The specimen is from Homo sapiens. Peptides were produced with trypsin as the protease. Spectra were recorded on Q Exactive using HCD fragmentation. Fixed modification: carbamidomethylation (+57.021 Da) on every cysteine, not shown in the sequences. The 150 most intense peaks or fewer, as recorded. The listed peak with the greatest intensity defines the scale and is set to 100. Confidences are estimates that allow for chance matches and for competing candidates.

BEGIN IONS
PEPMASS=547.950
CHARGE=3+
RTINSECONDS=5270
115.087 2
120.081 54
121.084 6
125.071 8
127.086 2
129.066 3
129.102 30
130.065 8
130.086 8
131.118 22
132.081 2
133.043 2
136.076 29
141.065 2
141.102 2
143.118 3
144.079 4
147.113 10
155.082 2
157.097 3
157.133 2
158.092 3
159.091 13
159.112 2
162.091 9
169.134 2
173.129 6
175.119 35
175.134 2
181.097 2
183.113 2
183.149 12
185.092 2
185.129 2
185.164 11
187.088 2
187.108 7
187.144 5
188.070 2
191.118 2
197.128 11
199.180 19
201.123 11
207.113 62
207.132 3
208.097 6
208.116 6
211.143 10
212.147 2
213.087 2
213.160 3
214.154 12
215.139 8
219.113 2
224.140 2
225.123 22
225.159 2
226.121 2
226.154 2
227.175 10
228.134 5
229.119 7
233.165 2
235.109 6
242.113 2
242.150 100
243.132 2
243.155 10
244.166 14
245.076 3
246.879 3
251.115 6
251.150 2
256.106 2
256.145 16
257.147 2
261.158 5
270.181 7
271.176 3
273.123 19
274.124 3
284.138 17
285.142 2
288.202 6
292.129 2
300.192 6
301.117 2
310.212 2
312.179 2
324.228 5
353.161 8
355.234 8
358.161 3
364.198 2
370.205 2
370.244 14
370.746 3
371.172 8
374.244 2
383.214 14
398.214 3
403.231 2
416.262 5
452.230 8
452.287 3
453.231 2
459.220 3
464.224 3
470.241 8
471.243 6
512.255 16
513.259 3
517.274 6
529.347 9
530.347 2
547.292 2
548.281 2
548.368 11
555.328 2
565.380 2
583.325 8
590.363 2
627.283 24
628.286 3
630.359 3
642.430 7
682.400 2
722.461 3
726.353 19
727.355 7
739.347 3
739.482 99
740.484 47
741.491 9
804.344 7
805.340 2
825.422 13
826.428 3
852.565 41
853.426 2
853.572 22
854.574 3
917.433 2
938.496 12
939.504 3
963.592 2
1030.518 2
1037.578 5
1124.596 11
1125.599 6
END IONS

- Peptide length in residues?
  Residue count: 14.

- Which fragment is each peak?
  y1 +R at 175.119 | y2 +H at 312.179 | y3 +A at 383.214 | y4 +E at 512.255 | y5 +D at 627.283 | y6 +V at 726.353 | y7 +V at 825.422 | y8 +L at 938.496 | y9 +V at 1037.578 | y10 +S at 1124.596 | b2 +SF at 235.109 | y1-NH3 at 158.092 | a2 at 207.113 | int(SVL) at 300.192 | int(PWS-H2O) at 353.161 | int(PWS) at 371.172 | int(PWSV) at 470.241 | int(PWSVL) at 583.325 | immonium F at 120.081 | immonium W at 159.091 | immonium F+i at 121.084 | a2+i at 208.116 | y4+i at 513.259 | y5+i at 628.286 | y6+i at 727.355 | y7+i at 826.428 | y8+i at 939.504 | y10+i at 1125.599

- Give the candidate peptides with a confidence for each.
  SFPWSVLVVDEAHR (99%)

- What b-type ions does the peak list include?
  b2.